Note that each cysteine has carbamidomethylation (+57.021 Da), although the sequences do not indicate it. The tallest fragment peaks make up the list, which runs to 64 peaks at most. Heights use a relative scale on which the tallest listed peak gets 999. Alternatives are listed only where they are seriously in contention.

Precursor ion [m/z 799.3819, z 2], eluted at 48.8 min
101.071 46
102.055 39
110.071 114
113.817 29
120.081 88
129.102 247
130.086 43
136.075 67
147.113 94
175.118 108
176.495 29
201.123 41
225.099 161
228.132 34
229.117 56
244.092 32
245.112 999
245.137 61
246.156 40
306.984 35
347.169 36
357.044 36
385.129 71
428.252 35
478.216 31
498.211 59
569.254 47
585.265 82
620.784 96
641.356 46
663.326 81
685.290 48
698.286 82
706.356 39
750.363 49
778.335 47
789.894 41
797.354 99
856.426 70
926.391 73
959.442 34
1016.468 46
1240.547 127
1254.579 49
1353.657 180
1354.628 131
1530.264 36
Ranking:
* SHCIAEVEKDAIPE (99%)
Modified residues: only the fixed ones | Formula: C67H108N18O25S | Intensity explained: 57% | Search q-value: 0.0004 | From protein: Albumin (ALB, P02769) | Protein positions: 310-323 | Residues whose order the peaks leave open: S1-H2, K9-D10, P13-E14
Ion assignments:
y2: 245.112
b12: 1353.657
b2: 225.099
b11: 1240.547
imm. H: 110.071
b7: 797.354
b11(2+): 620.784
b6: 698.286
b10(2+): 585.265
b8: 926.391
b3: 385.129
b4: 498.211
internal-EV: 229.117
b5: 569.254
internal-EV-CO: 201.123
imm. E: 102.055
internal-KDAI: 428.252

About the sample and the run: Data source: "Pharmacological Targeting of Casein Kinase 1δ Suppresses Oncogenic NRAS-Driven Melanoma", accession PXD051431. The sample was sourced from Homo sapiens. Sample conditions: material: cells; treatment: bait: FLAG-S-USP46; extract: tandem affinity purification (anti-FLAG then S-protein). Digestion: trypsin. Instrument: Q Exactive (fragmentation by HCD).